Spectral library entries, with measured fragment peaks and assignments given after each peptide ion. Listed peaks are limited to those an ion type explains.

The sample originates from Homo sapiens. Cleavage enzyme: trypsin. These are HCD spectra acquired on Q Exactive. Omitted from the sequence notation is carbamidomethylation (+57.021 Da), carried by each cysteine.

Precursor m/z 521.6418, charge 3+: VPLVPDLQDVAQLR
169.1341:15 [a2]
175.1213:52 [y1]
197.1290:15 [b2]
310.2139:37 [b3]
409.2837:39 [b4]
416.2674:29 [y3]
487.3050:100 [y4]
586.3743:38 [y5]
701.4011:83 [y6]
812.4367:15 [y7-NH3]
829.4418:15 [y7]
977.5121:23 [b9]
How sure: 99%

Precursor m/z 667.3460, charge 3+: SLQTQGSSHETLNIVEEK
147.1146:17 [y1]
173.1304:100 [a2]
201.1249:26 [b2]
258.1511:12 [y2-H2O]
276.1581:15 [y2]
329.1899:7 [b3]
387.1928:13 [y3-H2O]
405.2047:13 [y3]
504.2731:13 [y4]
721.8752:18 [y13++]
731.3969:13 [y6]
777.3960:17 [y14-NH3++]
836.4238:31 [y15++]
891.4415:19 [y16-H2O++]
891.9387:32 [y16-NH3++]
945.5233:13 [y8]
1074.5712:15 [y9]
How sure: 99%

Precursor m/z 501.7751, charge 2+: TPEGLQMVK
70.0661:53 [imm P]
72.0817:64 [imm V]
74.0609:15 [a1]
84.0453:14 [imm E-H2O]
84.0817:12 [imm K-NH3]
86.0975:100 [imm L/I]
101.0724:6 [imm Q]
102.0565:13 [imm E]
104.0551:7 [imm M]
129.1036:26 [y1-H2O]
130.0865:10 [y1-NH3]
147.1146:23 [y1]
171.1146:22 [a2]
187.0747:15 [internal EG]
199.1104:17 [b2]
227.1073:8 [internal PE]
246.1850:5 [y2]
377.2245:5 [y3]
451.2503:43 [y8++]
656.3108:5 [internal PEGLQM]
675.3942:17 [y6]
804.4327:19 [y7]
901.4856:5 [y8]
How sure: 99%